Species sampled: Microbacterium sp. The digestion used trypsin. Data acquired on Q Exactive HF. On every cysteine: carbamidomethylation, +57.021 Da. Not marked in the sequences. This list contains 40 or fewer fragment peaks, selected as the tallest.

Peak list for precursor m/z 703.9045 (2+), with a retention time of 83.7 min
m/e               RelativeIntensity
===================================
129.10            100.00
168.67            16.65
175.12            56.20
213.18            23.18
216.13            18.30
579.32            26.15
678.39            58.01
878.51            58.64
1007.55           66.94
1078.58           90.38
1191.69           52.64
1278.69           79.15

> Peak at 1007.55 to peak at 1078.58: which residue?
They sit 71.03 apart, and that matches alanine (A) (residue mass 71.04).

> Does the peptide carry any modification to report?
No, none to report.

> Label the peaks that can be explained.
y_1: 175.12
y_5: 579.32
y_6: 678.39
y_8: 878.51
y_9: 1007.55
y_10: 1078.58
y_11: 1191.69
y_12: 1278.69
b_2: 216.13

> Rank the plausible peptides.
KSLAESIVYGALR (99%)